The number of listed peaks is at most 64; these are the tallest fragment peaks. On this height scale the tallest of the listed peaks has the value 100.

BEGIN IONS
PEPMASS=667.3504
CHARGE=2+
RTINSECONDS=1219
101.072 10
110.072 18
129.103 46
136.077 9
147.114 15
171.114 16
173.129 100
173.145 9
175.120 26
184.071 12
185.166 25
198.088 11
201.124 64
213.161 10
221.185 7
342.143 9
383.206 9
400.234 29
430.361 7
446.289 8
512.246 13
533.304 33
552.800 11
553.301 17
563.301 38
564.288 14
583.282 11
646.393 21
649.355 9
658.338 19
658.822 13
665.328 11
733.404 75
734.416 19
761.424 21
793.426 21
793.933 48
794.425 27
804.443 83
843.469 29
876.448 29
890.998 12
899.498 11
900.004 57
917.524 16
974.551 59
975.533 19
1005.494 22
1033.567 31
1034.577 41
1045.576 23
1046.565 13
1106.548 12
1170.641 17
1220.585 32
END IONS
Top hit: GSGSAGLAGIYPQR
Confidence: 0.99
Modifications: none
Formula: C57H92N18O19
Theoretical neutral mass: 1332.6786 Da
Matched intensity: 29%
Backbone bonds with an ion: 7 of 13
Taxon: Acididesulfobacillus acetoxydans
Observed mass: 1332.686 Da
Peak annotations: {"Q immonium": 101.072, "Y immonium": 136.077, "y1": 175.120, "b3-H2O": 184.071, "b5-H2O": 342.143, "y3-NH3": 383.206, "y3": 400.234, "b7-H2O": 512.246, "y4": 563.301, "y6": 733.404, "y7": 804.443, "y8": 917.524, "y9": 974.551}
Likely also present: IGGTEDDISVTAR (2+, m/z 667.34): b2 171.114, y6 646.393, y7 761.424, y8 876.448, y9 1005.494, y10 1106.548, y12 1220.585

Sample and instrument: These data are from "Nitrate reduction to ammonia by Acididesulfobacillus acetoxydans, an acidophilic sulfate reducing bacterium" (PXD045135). The analysed material came from Acididesulfobacillus acetoxydans. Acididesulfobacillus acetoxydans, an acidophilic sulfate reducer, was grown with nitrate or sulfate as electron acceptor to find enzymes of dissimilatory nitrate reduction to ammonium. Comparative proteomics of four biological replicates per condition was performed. Sample conditions: strain: DSM 29876; material: cells; medium: anoxic basal medium with glycerol and yeast extract; time: mid-exponential phase; treatment: nitrate as electron acceptor (20 mM nitrate). The digesting enzyme was trypsin. Measured on Orbitrap Exploris 480 (HCD).